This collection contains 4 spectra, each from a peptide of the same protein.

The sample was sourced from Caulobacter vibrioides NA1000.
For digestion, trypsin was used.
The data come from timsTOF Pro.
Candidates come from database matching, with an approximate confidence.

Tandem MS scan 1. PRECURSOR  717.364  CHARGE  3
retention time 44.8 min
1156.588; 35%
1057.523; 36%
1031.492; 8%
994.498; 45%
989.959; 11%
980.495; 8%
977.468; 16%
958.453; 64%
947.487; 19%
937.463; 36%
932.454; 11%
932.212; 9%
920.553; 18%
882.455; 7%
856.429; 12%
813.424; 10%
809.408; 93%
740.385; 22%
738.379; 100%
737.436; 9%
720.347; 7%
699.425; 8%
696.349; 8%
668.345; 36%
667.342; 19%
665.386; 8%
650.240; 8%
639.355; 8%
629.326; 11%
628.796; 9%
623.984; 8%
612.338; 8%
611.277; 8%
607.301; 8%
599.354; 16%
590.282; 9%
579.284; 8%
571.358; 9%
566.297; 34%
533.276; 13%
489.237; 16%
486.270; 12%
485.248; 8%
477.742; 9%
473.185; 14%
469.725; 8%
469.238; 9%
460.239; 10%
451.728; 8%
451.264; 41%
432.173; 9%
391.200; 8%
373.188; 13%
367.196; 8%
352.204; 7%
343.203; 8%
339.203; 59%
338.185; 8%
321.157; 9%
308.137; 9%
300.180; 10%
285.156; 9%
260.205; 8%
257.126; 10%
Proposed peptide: FPQILEDDVVGQAATDLYR, probability 0.99
Assignments:
1156.588; 35% "b10"
1057.523; 36% "b9"
1031.492; 8% "n/a"
994.498; 45% "y9"
989.959; 11% "n/a"
980.495; 8% "n/a"
977.468; 16% "y9-NH3"
958.453; 64% "b8"
947.487; 19% "n/a"
937.463; 36% "y8"
932.454; 11% "n/a"
932.212; 9% "n/a"
920.553; 18% "n/a"
882.455; 7% "n/a"
856.429; 12% "n/a"
813.424; 10% "n/a"
809.408; 93% "y7"
740.385; 22% "n/a"
738.379; 100% "y6"
737.436; 9% "n/a"
720.347; 7% "n/a"
699.425; 8% "n/a"
696.349; 8% "n/a"
668.345; 36% "y18 3+"
667.342; 19% "y5"
665.386; 8% "n/a"
650.240; 8% "n/a"
639.355; 8% "n/a"
629.326; 11% "n/a"
628.796; 9% "n/a"
623.984; 8% "n/a"
612.338; 8% "n/a"
611.277; 8% "n/a"
607.301; 8% "n/a"
599.354; 16% "b5"
590.282; 9% "n/a"
579.284; 8% "n/a"
571.358; 9% "a5"
566.297; 34% "y4"
533.276; 13% "n/a"
489.237; 16% "y9-NH3 2+"
486.270; 12% "b4"
485.248; 8% "n/a"
477.742; 9% "n/a"
473.185; 14% "LEDD internal"
469.725; 8% "n/a"
469.238; 9% "y8 2+"
460.239; 10% "y8-H2O 2+"
451.728; 8% "n/a"
451.264; 41% "y3"
432.173; 9% "n/a"
391.200; 8% "n/a"
373.188; 13% "b3"
367.196; 8% "n/a"
352.204; 7% "n/a"
343.203; 8% "n/a"
339.203; 59% "PQI internal"
338.185; 8% "y2"
321.157; 9% "y2-NH3"
308.137; 9% "n/a"
300.180; 10% "n/a"
285.156; 9% "VGQ internal"
260.205; 8% "n/a"
257.126; 10% "GQA internal"

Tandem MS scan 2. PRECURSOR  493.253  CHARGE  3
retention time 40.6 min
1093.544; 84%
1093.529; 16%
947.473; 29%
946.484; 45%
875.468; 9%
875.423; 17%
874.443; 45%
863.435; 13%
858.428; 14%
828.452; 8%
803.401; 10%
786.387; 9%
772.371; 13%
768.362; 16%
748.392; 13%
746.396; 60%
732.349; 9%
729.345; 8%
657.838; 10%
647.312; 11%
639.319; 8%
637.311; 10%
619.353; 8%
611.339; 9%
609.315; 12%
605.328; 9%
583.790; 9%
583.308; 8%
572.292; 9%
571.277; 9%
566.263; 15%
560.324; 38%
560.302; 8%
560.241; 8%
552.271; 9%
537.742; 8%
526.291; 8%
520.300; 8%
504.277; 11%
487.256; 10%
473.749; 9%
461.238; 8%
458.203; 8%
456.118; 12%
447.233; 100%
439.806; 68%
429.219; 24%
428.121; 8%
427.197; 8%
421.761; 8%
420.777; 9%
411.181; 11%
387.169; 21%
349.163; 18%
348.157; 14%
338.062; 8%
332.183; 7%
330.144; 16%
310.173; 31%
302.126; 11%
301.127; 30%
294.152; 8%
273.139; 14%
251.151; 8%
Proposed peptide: LAEAFAEWLHYK, probability 0.99
Assignments:
1093.544; 84% "y8"
1093.529; 16% "n/a"
947.473; 29% "n/a"
946.484; 45% "y7"
875.468; 9% "n/a"
875.423; 17% "n/a"
874.443; 45% "n/a"
863.435; 13% "n/a"
858.428; 14% "y6-NH3"
828.452; 8% "n/a"
803.401; 10% "n/a"
786.387; 9% "n/a"
772.371; 13% "n/a"
768.362; 16% "n/a"
748.392; 13% "n/a"
746.396; 60% "y5"
732.349; 9% "b7"
729.345; 8% "n/a"
657.838; 10% "n/a"
647.312; 11% "y10 2+"
639.319; 8% "n/a"
637.311; 10% "n/a"
619.353; 8% "n/a"
611.339; 9% "n/a"
609.315; 12% "n/a"
605.328; 9% "n/a"
583.790; 9% "n/a"
583.308; 8% "n/a"
572.292; 9% "n/a"
571.277; 9% "n/a"
566.263; 15% "n/a"
560.324; 38% "y4"
560.302; 8% "n/a"
560.241; 8% "n/a"
552.271; 9% "n/a"
537.742; 8% "n/a"
526.291; 8% "n/a"
520.300; 8% "n/a"
504.277; 11% "n/a"
487.256; 10% "p-H2O 3+"
473.749; 9% "y7 2+"
461.238; 8% "n/a"
458.203; 8% "n/a"
456.118; 12% "n/a"
447.233; 100% "y3"
439.806; 68% "n/a"
429.219; 24% "y6-H2O 2+"
428.121; 8% "n/a"
427.197; 8% "n/a"
421.761; 8% "n/a"
420.777; 9% "n/a"
411.181; 11% "n/a"
387.169; 21% "n/a"
349.163; 18% "n/a"
348.157; 14% "EAF internal"
338.062; 8% "n/a"
332.183; 7% "n/a"
330.144; 16% "EAF-H2O internal"
310.173; 31% "y2"
302.126; 11% "n/a"
301.127; 30% "n/a"
294.152; 8% "n/a"
273.139; 14% "n/a"
251.151; 8% "n/a"

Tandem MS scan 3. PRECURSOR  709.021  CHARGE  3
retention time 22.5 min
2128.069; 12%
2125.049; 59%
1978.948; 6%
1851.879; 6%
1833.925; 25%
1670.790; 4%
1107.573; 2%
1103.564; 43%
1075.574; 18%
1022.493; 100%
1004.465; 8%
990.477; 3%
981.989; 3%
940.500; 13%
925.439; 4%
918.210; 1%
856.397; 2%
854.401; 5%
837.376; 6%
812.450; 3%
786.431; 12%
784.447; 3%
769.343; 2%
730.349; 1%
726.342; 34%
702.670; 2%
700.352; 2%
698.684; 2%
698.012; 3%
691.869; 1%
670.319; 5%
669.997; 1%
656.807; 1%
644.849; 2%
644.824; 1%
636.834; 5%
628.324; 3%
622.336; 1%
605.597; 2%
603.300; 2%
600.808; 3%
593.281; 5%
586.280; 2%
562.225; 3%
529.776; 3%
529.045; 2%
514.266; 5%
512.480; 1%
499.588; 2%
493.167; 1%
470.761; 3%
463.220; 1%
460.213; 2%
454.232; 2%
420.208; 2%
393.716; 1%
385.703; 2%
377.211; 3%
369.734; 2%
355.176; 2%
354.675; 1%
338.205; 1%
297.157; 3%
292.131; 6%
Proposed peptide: YQGIRPAPGYPAQPDHTEK, probability 0.99
Assignments:
2128.069; 12% "n/a"
2125.049; 59% "p"
1978.948; 6% "b18"
1851.879; 6% "n/a"
1833.925; 25% "y17"
1670.790; 4% "n/a"
1107.573; 2% "n/a"
1103.564; 43% "b10"
1075.574; 18% "a10"
1022.493; 100% "y9"
1004.465; 8% "y9-H2O"
990.477; 3% "n/a"
981.989; 3% "n/a"
940.500; 13% "b9"
925.439; 4% "y8"
918.210; 1% "n/a"
856.397; 2% "n/a"
854.401; 5% "y7"
837.376; 6% "y7-NH3"
812.450; 3% "n/a"
786.431; 12% "b7"
784.447; 3% "n/a"
769.343; 2% "n/a"
730.349; 1% "n/a"
726.342; 34% "y6"
702.670; 2% "n/a"
700.352; 2% "b13 2+"
698.684; 2% "n/a"
698.012; 3% "n/a"
691.869; 1% "n/a"
670.319; 5% "y12 2+"
669.997; 1% "n/a"
656.807; 1% "n/a"
644.849; 2% "n/a"
644.824; 1% "n/a"
636.834; 5% "n/a"
628.324; 3% "n/a"
622.336; 1% "n/a"
605.597; 2% "n/a"
603.300; 2% "n/a"
600.808; 3% "b11 2+"
593.281; 5% "y10 2+"
586.280; 2% "n/a"
562.225; 3% "n/a"
529.776; 3% "n/a"
529.045; 2% "n/a"
514.266; 5% "y4"
512.480; 1% "n/a"
499.588; 2% "n/a"
493.167; 1% "n/a"
470.761; 3% "b9 2+"
463.220; 1% "y8 2+"
460.213; 2% "n/a"
454.232; 2% "n/a"
420.208; 2% "n/a"
393.716; 1% "b7 2+"
385.703; 2% "n/a"
377.211; 3% "n/a"
369.734; 2% "n/a"
355.176; 2% "n/a"
354.675; 1% "y6-H2O 2+"
338.205; 1% "n/a"
297.157; 3% "PAQ internal"
292.131; 6% "b2"

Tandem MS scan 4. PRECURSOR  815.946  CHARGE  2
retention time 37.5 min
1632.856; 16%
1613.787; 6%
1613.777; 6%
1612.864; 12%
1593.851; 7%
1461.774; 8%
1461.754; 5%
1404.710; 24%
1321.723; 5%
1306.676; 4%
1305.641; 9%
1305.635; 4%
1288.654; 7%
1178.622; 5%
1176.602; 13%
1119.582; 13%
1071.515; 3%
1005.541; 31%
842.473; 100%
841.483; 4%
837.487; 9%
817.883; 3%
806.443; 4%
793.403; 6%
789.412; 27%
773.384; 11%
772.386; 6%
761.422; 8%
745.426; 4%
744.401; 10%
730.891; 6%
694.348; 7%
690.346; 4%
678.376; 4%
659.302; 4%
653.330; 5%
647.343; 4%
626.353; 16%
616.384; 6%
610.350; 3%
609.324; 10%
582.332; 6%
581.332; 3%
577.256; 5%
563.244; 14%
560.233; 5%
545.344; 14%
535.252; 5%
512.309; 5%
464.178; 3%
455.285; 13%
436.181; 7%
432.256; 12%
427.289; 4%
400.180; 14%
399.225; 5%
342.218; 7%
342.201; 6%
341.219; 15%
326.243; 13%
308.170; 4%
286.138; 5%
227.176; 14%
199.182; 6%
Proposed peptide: LIVEGNYPEALSVAR, probability 0.99
Assignments:
1632.856; 16% "n/a"
1613.787; 6% "n/a"
1613.777; 6% "n/a"
1612.864; 12% "n/a"
1593.851; 7% "n/a"
1461.774; 8% "n/a"
1461.754; 5% "n/a"
1404.710; 24% "y13"
1321.723; 5% "n/a"
1306.676; 4% "n/a"
1305.641; 9% "y12"
1305.635; 4% "n/a"
1288.654; 7% "n/a"
1178.622; 5% "n/a"
1176.602; 13% "y11"
1119.582; 13% "y10"
1071.515; 3% "n/a"
1005.541; 31% "y9"
842.473; 100% "y8"
841.483; 4% "n/a"
837.487; 9% "n/a"
817.883; 3% "n/a"
806.443; 4% "n/a"
793.403; 6% "n/a"
789.412; 27% "b7"
773.384; 11% "n/a"
772.386; 6% "b7-NH3"
761.422; 8% "a7"
745.426; 4% "y7"
744.401; 10% "n/a"
730.891; 6% "n/a"
694.348; 7% "y13-NH3 2+"
690.346; 4% "n/a"
678.376; 4% "n/a"
659.302; 4% "n/a"
653.330; 5% "y12 2+"
647.343; 4% "n/a"
626.353; 16% "b6"
616.384; 6% "y6"
610.350; 3% "n/a"
609.324; 10% "b6-NH3"
582.332; 6% "n/a"
581.332; 3% "n/a"
577.256; 5% "n/a"
563.244; 14% "n/a"
560.233; 5% "n/a"
545.344; 14% "y5"
535.252; 5% "n/a"
512.309; 5% "b5"
464.178; 3% "EGNY internal"
455.285; 13% "b4"
436.181; 7% "n/a"
432.256; 12% "y4"
427.289; 4% "a4"
400.180; 14% "VEGN internal"
399.225; 5% "IVEG internal"
342.218; 7% "n/a"
342.201; 6% "IVE internal"
341.219; 15% "n/a"
326.243; 13% "b3"
308.170; 4% "n/a"
286.138; 5% "VEG internal"
227.176; 14% "b2"
199.182; 6% "a2"

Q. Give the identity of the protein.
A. Methionine synthase (CCNA_02221, A0A0H3CA50).

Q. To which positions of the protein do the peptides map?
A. LIVEGNYPEALSVAR (27-41), FPQILEDDVVGQAATDLYR (619-637), LAEAFAEWLHYK (759-770), YQGIRPAPGYPAQPDHTEK (794-812).

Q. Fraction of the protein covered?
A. Residues covered: 65; residues in the protein: 899; coverage: 7%.